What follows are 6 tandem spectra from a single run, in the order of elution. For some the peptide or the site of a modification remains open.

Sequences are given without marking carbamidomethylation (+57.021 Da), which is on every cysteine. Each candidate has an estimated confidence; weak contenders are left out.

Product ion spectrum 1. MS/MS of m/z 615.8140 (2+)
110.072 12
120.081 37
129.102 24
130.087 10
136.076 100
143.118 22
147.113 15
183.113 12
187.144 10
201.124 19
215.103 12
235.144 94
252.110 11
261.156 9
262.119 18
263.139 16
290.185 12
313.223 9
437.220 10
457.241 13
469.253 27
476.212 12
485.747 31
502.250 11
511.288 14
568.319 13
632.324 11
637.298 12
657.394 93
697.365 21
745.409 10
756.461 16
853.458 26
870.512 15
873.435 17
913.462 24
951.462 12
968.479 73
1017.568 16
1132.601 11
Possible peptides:
1) EVQELEELNK: 40%
2) EVQEIEELNK: 40%
3) none of these: 20%
Ion assignments under the best match:
110.072 12 n/a
120.081 37 n/a
129.102 24 y1-H2O
130.087 10 y1-NH3
136.076 100 n/a
143.118 22 n/a
147.113 15 y1
183.113 12 n/a
187.144 10 n/a
201.124 19 a2
215.103 12 n/a
235.144 94 n/a
252.110 11 n/a
261.156 9 y2
262.119 18 n/a
263.139 16 n/a
290.185 12 n/a
313.223 9 n/a
437.220 10 n/a
457.241 13 n/a
469.253 27 n/a
476.212 12 n/a
485.747 31 n/a
502.250 11 n/a
511.288 14 n/a
568.319 13 n/a
632.324 11 y5
637.298 12 n/a
657.394 93 n/a
697.365 21 n/a
745.409 10 y6
756.461 16 n/a
853.458 26 n/a
870.512 15 n/a
873.435 17 n/a
913.462 24 n/a
951.462 12 n/a
968.479 73 n/a
1017.568 16 n/a
1132.601 11 n/a

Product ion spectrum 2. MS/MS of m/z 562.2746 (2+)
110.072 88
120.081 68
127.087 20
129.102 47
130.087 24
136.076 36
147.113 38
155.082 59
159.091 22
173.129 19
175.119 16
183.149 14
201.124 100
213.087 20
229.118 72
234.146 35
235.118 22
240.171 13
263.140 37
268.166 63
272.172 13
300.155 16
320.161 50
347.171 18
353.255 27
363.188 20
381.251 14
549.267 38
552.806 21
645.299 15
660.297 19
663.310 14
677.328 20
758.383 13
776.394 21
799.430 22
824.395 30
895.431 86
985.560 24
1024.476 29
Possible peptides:
1) VEAFQWTDK: 99%
Monoisotopic mass: 1122.5346 Da
Ion assignments:
110.072 88 n/a
120.081 68 immonium F
127.087 20 n/a
129.102 47 y1-H2O
130.087 24 y1-NH3
136.076 36 n/a
147.113 38 y1
155.082 59 n/a
159.091 22 immonium W
173.129 19 n/a
175.119 16 n/a
183.149 14 n/a
201.124 100 a2
213.087 20 n/a
229.118 72 b2
234.146 35 n/a
235.118 22 n/a
240.171 13 n/a
263.140 37 n/a
268.166 63 n/a
272.172 13 n/a
300.155 16 b3
320.161 50 n/a
347.171 18 internal AFQ
353.255 27 n/a
363.188 20 y3
381.251 14 n/a
549.267 38 y4
552.806 21 n/a
645.299 15 n/a
660.297 19 y5-NH3
663.310 14 n/a
677.328 20 y5
758.383 13 n/a
776.394 21 n/a
799.430 22 n/a
824.395 30 y6
895.431 86 y7
985.560 24 n/a
1024.476 29 y8

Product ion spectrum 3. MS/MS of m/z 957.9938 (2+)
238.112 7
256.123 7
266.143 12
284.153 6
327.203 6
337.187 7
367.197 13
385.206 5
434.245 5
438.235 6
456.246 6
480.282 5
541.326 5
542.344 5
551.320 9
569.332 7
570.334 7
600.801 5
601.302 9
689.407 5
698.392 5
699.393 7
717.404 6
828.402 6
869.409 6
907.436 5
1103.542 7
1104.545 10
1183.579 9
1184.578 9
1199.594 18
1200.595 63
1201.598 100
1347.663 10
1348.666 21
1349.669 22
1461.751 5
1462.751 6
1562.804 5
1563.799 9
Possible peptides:
1) AAGKTTISKWCASALGYK with an M+2 precursor: 70%
2) none of these: 30%
Ion assignments:
238.112 7 n/a
256.123 7 n/a
266.143 12 n/a
284.153 6 n/a
327.203 6 n/a
337.187 7 n/a
367.197 13 y3
385.206 5 n/a
434.245 5 n/a
438.235 6 n/a
456.246 6 n/a
480.282 5 y4
541.326 5 n/a
542.344 5 n/a
551.320 9 y5
569.332 7 n/a
570.334 7 n/a
600.801 5 n/a
601.302 9 n/a
689.407 5 n/a
698.392 5 n/a
699.393 7 n/a
717.404 6 n/a
828.402 6 n/a
869.409 6 y8
907.436 5 n/a
1103.542 7 n/a
1104.545 10 n/a
1183.579 9 y10
1184.578 9 y10 isotope
1199.594 18 n/a
1200.595 63 n/a
1201.598 100 n/a
1347.663 10 n/a
1348.666 21 n/a
1349.669 22 n/a
1461.751 5 n/a
1462.751 6 n/a
1562.804 5 n/a
1563.799 9 n/a

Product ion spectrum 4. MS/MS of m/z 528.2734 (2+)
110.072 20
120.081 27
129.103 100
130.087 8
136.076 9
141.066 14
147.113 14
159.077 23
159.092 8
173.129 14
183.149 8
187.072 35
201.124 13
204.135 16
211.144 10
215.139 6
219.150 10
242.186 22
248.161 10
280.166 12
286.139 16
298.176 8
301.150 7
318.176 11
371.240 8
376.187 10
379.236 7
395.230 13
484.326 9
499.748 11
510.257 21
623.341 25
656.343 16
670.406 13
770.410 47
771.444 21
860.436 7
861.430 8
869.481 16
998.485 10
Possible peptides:
1) GEVFIDFTK: 99%
Monoisotopic mass: 1054.5335 Da
Ion assignments:
110.072 20 n/a
120.081 27 immonium F
129.103 100 y1-H2O
130.087 8 y1-NH3
136.076 9 n/a
141.066 14 n/a
147.113 14 y1
159.077 23 a2
159.092 8 n/a
173.129 14 n/a
183.149 8 n/a
187.072 35 b2
201.124 13 n/a
204.135 16 n/a
211.144 10 n/a
215.139 6 n/a
219.150 10 n/a
242.186 22 n/a
248.161 10 y2
280.166 12 n/a
286.139 16 b3
298.176 8 n/a
301.150 7 n/a
318.176 11 n/a
371.240 8 n/a
376.187 10 internal EVF
379.236 7 n/a
395.230 13 y3
484.326 9 n/a
499.748 11 n/a
510.257 21 y4
623.341 25 y5
656.343 16 n/a
670.406 13 n/a
770.410 47 y6
771.444 21 n/a
860.436 7 n/a
861.430 8 n/a
869.481 16 y7
998.485 10 n/a

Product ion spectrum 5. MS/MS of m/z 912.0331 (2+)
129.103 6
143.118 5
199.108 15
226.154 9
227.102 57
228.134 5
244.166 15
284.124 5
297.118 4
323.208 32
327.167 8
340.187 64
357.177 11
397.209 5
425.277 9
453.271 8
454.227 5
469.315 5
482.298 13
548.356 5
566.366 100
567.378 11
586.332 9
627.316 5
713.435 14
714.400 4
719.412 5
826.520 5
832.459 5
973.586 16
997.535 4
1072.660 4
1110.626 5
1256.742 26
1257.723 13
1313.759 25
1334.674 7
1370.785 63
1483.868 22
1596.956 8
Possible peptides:
1) PELLGGPSVFIFPPKPK: 90%
Monoisotopic mass: 1822.0393 Da
Ion assignments:
129.103 6 y1-H2O
143.118 5 n/a
199.108 15 a2
226.154 9 y2-H2O
227.102 57 b2
228.134 5 internal LGG
244.166 15 y2
284.124 5 n/a
297.118 4 n/a
323.208 32 internal PPK
327.167 8 n/a
340.187 64 b3
357.177 11 n/a
397.209 5 n/a
425.277 9 a4
453.271 8 b4
454.227 5 n/a
469.315 5 y4
482.298 13 n/a
548.356 5 n/a
566.366 100 y5
567.378 11 n/a
586.332 9 n/a
627.316 5 n/a
713.435 14 y6
714.400 4 n/a
719.412 5 n/a
826.520 5 y7
832.459 5 b9-H2O
973.586 16 y8
997.535 4 b10
1072.660 4 y9
1110.626 5 b11
1256.742 26 y11
1257.723 13 n/a
1313.759 25 y12
1334.674 7 n/a
1370.785 63 y13
1483.868 22 y14
1596.956 8 y15

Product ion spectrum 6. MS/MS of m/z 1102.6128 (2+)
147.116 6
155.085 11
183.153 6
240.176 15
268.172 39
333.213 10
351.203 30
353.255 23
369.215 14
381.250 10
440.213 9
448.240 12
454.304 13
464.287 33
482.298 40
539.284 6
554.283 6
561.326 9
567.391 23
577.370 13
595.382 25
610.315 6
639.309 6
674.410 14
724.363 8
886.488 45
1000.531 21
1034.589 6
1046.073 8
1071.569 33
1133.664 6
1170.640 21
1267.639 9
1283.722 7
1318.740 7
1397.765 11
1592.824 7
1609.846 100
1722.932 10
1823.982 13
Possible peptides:
1) LPGITLPDNLVANPDLIDSVK: 99%
Monoisotopic mass: 2203.2100 Da
Ion assignments:
147.116 6 n/a
155.085 11 n/a
183.153 6 n/a
240.176 15 n/a
268.172 39 n/a
333.213 10 y3
351.203 30 n/a
353.255 23 a4
369.215 14 internal PGIT
381.250 10 b4
440.213 9 internal LPDN
448.240 12 y4
454.304 13 a5
464.287 33 b5-H2O
482.298 40 b5
539.284 6 internal PDNLV
554.283 6 internal PDLID
561.326 9 y5
567.391 23 a6
577.370 13 b6-H2O
595.382 25 b6
610.315 6 n/a
639.309 6 n/a
674.410 14 y6
724.363 8 n/a
886.488 45 y8
1000.531 21 y9
1034.589 6 b10
1046.073 8 y20++
1071.569 33 y10
1133.664 6 b11
1170.640 21 y11
1267.639 9 n/a
1283.722 7 y12
1318.740 7 b13
1397.765 11 y13
1592.824 7 y15-NH3
1609.846 100 y15
1722.932 10 y16
1823.982 13 y17

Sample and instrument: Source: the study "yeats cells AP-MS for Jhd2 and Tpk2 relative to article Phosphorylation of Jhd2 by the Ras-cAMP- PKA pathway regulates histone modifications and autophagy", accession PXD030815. Species of origin: Saccharomyces cerevisiae. The study asks how glucose availability, via the Ras-cAMP-PKA pathway, regulates histone H3K4 trimethylation through phosphorylation of the demethylase Jhd2 by the PKA subunit Tpk2. Affinity purification-mass spectrometry of tagged Jhd2 and Tpk2 from yeast was used to find interacting proteins and to map Jhd2 phosphorylation sites (S321, S340). Sample conditions: material: affinity-purified protein complexes from cell lysate; medium: YPD rich medium; time: grown to OD600 1.0; extract: anti-FLAG or IgG bead affinity purification, on-bead trypsin digest. The protein sample was treated with trypsin for digestion. The fragmentation method was HCD, and the measurements were made on Q Exactive HF.